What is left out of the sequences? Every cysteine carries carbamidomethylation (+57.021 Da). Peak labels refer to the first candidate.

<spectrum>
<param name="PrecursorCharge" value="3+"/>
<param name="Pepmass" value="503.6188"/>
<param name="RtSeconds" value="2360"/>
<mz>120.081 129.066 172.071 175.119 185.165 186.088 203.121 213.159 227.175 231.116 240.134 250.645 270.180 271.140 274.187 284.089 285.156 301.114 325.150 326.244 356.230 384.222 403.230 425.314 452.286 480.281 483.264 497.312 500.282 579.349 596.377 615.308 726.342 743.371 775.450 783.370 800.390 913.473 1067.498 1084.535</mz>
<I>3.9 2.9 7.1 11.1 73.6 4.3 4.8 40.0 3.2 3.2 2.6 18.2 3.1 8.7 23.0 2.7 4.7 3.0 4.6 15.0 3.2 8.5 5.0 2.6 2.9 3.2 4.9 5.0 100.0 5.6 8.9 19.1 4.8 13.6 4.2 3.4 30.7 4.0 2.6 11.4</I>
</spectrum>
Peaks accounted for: 175.12 y1 +R; 274.19 y2 +V; 403.23 y3 +E; 500.28 y4 +P; 250.65 y4++; 615.31 y5 +D; 743.37 y6 +Q; 800.39 y7 +G; 913.47 y8 +L; 1084.54 y10 +GN; 213.16 b2 +VI; 326.24 b3 +L; 425.31 b4 +V; 596.38 b6 +GN; 726.34 y6-NH3; 783.37 y7-NH3; 579.35 b6-NH3; 185.17 a2; 172.07 internal-GN; 186.09 internal-GQ; 227.18 internal-IL; 270.18 internal-LVG; 271.14 internal-VGN; 285.16 internal-GNL; 301.11 internal-GQD; 384.22 internal-LVGN
ID: VILVGNLGQDPEVR, confident
Modified residues: none; Elemental formula: C66H113N19O21; Error: -0.8 ppm; Bonds covered: 11 of 13; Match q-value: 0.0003; Protein: Single-stranded DNA-binding protein (ssb, P0AGE2); Protein positions: 9-22; Protein's organism: Escherichia coli; Observed mass: 1507.835 Da

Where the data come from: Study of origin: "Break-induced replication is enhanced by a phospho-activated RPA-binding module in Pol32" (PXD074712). The study covers Escherichia coli and Saccharomyces cerevisiae. Proteins were cut into peptides with trypsin. Fragment spectra were generated by HCD and measured on Orbitrap Exploris 480.